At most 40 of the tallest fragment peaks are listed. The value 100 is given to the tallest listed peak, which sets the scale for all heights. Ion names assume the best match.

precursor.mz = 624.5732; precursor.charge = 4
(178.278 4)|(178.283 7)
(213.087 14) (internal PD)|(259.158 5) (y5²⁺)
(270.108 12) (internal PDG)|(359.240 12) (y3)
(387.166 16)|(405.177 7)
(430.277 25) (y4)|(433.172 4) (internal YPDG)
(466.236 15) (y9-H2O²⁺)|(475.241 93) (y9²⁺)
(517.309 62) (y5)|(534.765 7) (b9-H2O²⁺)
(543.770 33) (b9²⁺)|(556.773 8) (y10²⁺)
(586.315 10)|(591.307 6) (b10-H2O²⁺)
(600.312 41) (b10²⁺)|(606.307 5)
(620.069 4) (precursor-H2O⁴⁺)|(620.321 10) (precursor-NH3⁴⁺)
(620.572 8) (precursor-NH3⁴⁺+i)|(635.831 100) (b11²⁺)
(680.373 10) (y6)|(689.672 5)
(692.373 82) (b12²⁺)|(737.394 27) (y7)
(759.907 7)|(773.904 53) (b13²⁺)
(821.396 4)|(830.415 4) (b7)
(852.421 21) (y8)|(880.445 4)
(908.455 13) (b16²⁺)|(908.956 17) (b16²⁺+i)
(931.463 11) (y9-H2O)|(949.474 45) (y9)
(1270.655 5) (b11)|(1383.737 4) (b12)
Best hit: EALHHEIQQLALYPDGYSAALR
Confidence: low, 50%
Next best: EAIHHEIQQLALYPDGYSAALR (low, 50%)
Mass alone cannot separate the I and L versions.

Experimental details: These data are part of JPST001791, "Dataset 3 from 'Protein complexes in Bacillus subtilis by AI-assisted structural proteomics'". The sample was obtained from Bacillus subtilis subsp. subtilis str. 168. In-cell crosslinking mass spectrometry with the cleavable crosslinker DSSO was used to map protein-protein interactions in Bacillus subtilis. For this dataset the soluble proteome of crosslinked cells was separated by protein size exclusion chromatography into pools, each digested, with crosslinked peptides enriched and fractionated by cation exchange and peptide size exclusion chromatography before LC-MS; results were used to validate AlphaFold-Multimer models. Experimental condition: strain: 168; material: cells, soluble proteome; treatment: in-cell crosslinking with DSSO; extract: crosslinked peptides enriched by cation exchange and size exclusion chromatography. Proteolytic enzyme: trypsin. Note that the instrument was Orbitrap Fusion Lumos.